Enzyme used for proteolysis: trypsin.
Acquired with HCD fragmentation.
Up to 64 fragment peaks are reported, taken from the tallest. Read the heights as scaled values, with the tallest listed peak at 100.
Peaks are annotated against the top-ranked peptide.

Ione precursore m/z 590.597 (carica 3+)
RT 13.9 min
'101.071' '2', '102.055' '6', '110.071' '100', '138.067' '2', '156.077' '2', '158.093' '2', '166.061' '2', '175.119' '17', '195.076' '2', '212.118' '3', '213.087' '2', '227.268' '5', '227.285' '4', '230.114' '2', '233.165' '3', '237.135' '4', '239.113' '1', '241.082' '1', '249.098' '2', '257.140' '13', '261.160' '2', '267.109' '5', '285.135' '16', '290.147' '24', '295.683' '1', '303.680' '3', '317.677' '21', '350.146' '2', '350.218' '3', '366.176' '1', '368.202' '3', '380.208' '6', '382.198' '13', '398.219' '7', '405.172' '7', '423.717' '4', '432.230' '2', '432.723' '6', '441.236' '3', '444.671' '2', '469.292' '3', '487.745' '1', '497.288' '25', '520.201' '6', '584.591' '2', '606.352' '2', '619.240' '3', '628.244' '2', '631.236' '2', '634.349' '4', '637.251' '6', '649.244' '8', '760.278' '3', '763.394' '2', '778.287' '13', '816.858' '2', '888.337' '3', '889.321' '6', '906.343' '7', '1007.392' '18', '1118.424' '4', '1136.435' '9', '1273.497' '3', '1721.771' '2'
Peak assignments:
mz,ion
175.119,y(1)
290.147,y(2)
405.172,y(3)
520.201,y(4)
649.244,y(5)
778.287,y(6)
906.343,y(7)
1007.392,y(8)
1136.435,y(9)
1273.497,y(10)
637.251,y(10)²⁺
816.858,y(13)²⁺
285.135,b(2)
398.219,b(3)
497.288,b(4)
634.349,b(5)
317.677,b(5)²⁺
763.394,b(6)
382.198,b(6)²⁺
432.723,b(7)²⁺
158.093,y(1)-NH3
631.236,y(5)-H2O
760.278,y(6)-H2O
888.337,y(7)-H2O
889.321,y(7)-NH3
444.671,y(7)-H2O²⁺
1118.424,y(9)-H2O
628.244,y(10)-H2O²⁺
380.208,b(3)-H2O
423.717,b(7)-H2O²⁺
487.745,b(8)-H2O²⁺
257.140,a(2)
469.292,a(4)
606.352,a(5)
584.591,parent-H2O³⁺
230.114,TQ internal
233.165,FL-CO internal
237.135,VH internal
239.113,HE-CO internal
249.098,HE-H2O internal
261.160,FL internal
267.109,HE internal
350.218,LVH internal
366.176,VHE internal
101.071,imm. Q
102.055,imm. E
110.071,imm. H
Proposed sequence: HFLVHETQEEDDDR
Posterior probability: 99%
Formula: C74H108N22O29; Theoretical neutral mass: 1768.7653 Da; Cleavages seen: 13 of 13; Measured neutral mass: 1768.769 Da